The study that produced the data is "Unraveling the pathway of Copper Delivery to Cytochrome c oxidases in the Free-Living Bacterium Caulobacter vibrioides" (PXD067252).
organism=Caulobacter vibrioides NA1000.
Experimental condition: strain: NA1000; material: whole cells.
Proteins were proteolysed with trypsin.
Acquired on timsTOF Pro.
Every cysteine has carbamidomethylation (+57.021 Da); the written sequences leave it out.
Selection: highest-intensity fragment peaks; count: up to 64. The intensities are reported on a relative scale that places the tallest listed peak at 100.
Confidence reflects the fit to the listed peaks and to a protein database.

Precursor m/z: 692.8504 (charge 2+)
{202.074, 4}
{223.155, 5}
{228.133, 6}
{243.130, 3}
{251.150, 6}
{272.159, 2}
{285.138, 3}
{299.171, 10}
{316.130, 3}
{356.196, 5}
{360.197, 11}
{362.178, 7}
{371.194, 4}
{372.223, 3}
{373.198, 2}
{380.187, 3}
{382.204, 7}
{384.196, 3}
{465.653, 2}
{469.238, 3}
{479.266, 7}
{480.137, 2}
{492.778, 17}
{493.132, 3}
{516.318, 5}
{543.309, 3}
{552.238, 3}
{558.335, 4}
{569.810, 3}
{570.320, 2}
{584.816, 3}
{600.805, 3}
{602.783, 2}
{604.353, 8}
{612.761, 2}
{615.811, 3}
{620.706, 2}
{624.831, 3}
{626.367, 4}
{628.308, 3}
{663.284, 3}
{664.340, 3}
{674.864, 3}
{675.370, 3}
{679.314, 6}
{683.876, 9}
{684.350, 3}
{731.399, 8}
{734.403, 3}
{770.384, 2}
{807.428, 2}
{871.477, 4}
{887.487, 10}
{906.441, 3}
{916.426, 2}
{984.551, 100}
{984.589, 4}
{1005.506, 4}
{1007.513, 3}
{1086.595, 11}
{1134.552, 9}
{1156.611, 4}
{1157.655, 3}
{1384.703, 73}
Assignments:
| m/z | ion |
|---|---|
| 223.155 | a2 |
| 251.150 | b2 |
| 360.197 | y4 |
| 362.178 | b3-H2O |
| 380.187 | b3 |
| 479.266 | b4 |
| 615.811 | y12-NH3 2+ |
| 679.314 | y7 |
| 906.441 | y9 |
| 1005.506 | y10 |
| 1134.552 | y11 |
Best candidate: HIEVQVFGDGAGR
Match confidence: 90%
Competing matches: none
Formula: C60H93N19O19
Intensity explained: 14%
Bond coverage: 5 of 12
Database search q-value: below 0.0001
Source protein: Urea carboxylase (CCNA_01905, A0A0H3C9E1)
Location: 207-219
Neutral mass: 1383.686 Da
Order taken from the database: H1-I2, Q5-V6, F7-D9, G10-R13
Likely co-fragmented peptide: LNATPGVQSELVR (2+), giving b2 228.133, b3 299.171, y6 731.399, y8 887.487, y9 984.551